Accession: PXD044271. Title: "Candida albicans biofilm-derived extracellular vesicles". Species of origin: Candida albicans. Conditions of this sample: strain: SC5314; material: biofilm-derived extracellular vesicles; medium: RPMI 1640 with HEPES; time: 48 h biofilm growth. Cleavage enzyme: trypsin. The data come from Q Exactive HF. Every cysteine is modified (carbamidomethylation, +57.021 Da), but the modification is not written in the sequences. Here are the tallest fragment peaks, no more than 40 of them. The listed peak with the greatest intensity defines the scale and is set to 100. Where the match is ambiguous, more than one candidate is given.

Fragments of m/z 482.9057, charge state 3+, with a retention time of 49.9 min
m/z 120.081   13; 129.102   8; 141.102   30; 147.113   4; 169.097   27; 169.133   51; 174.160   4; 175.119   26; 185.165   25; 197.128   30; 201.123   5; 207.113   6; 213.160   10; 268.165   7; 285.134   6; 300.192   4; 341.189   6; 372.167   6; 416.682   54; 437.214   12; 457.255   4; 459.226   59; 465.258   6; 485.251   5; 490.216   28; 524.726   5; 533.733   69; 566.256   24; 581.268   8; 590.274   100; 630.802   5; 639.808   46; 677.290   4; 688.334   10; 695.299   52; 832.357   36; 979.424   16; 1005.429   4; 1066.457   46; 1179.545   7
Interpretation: APVISFHEEFDR
Confidence: 0.99
Elemental formula: C66H95N17O20 | Precursor error: +0.9 ppm | Matched intensity: 95% | Bond coverage: 10 of 11 | Protein: Glucose-6-phosphate 1-epimerase (CAALFM_C501230CA, Q5A1Q0) | Location: 193-204 | Taxon: Candida albicans | Residues whose order the peaks leave open: F10-D11
Marked peaks:
| m/z | ion |
|---|---|
| 590.274 | y9++ |
| 533.733 | y8++ |
| 459.226 | y11+++ |
| 416.682 | y6++ |
| 695.299 | y5+ |
| 169.133 | int. PV-CO |
| 1066.457 | y8+ |
| 639.808 | y10++ |
| 832.357 | y6+ |
| 197.128 | int. PV |
| 141.102 | a2+ |
| 490.216 | y7++ |
| 169.097 | b2+ |
| 175.119 | y1+ |
| 185.165 | int. VI-CO |
| 566.256 | y4+ |
| 979.424 | y7+ |
| 120.081 | immonium F |
| 437.214 | y3+ |
| 688.334 | y11++ |
| 213.160 | int. VI |
| 581.268 | y9-H2O++ |
| 1179.545 | y9+ |
| 268.165 | b3+ |
| 285.134 | int. FH |
| 372.167 | int. SFH |
| 630.802 | y10-H2O++ |
| 485.251 | int. ISFH |
| 201.123 | int. IS |
| 524.726 | y8-H2O++ |
| 300.192 | int. VIS |
| 677.290 | y5-H2O+ |